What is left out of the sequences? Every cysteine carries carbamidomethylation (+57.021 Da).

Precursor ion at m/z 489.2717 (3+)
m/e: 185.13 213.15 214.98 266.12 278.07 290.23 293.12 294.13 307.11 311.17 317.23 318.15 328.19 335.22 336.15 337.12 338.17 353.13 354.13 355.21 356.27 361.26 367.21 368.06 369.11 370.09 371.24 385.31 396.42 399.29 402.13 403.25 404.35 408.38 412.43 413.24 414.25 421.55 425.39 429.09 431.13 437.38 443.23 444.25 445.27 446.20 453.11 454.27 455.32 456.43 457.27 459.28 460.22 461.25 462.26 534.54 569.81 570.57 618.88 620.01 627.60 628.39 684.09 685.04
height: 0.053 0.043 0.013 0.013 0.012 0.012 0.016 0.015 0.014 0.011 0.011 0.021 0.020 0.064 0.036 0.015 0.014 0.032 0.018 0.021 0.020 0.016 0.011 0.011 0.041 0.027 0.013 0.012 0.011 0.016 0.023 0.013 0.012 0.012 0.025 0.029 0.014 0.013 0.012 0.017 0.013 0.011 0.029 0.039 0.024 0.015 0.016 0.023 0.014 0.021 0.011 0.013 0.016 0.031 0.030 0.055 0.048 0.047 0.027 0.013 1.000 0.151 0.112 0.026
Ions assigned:
534.54	y10(2+)
627.60	y12(2+) +DA
684.09	y13(2+) +L
213.15	b2 +VL
Best candidate: VLDAGNESHALLVK
Match probability: 0.99
Calculated mass: 1464.7936 Da
Mass error: -0.3 ppm
Share of listed intensity explained: 47%
Bonds covered: 3 of 13
Protein: BAR domain-containing protein (C3747_21g141, A0A2V2X8S6)
Neutral mass: 1464.793 Da

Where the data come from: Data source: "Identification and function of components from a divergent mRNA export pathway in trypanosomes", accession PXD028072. The analysed material came from Trypanosoma cruzi Dm28c. Sample conditions: strain: Dm28c; genotype: wild type. Protein digestion was performed with trypsin. Which instrument? LTQ Orbitrap XL ETD. The fragment scans are low resolution (about ±0.5 m/z).